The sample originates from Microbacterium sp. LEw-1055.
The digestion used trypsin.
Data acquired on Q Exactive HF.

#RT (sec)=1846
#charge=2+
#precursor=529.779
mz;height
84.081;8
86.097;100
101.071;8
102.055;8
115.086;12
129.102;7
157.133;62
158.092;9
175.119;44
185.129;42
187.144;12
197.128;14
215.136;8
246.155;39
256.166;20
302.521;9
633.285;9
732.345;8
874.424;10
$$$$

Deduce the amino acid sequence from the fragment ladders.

The precursor, m/z 529.779 with charge state 2+, has neutral mass 1057.543 Da.

y ladder (C-terminus first), start = water + proton (19.018):
y1 175.119: +156.101 = R
y2 246.155: +71.036 = A
y 633.285: +387.130 = residues not identified by this step
y 732.345: +99.060 = V
y 874.424: +142.079 = a mass that would fit A + A
Between the last y ion and the whole peptide (MH+): 184.13 = a gap consistent with A + L/I

For the b series, read from the N-terminus and start from a proton (1.007):
b2 185.129: +184.122 = a gap consistent with A + L/I
b3 256.166: +71.037 = A

Joining the ladders at b 256.166 and y 732.345: 71.05 = A

Combined: (184.122 Da)AAV(387.130 Da)AR. These steps give only the mass of each gap.

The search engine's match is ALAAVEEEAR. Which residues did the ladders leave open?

- AL: calculated 184.121, observed 184.122
- EEE: calculated 387.128, observed 387.130
Calculated mass 1057.540 Da; observed 1057.543 Da.

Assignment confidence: secure, 99%
Peaks accounted for: 175.119 y1, 246.155 y2, 633.285 y5, 732.345 y6, 874.424 y8, 185.129 b2, 256.166 b3, 158.092 y1-NH3, 157.133 a2, 86.097 imm(L/I), 102.055 imm(E)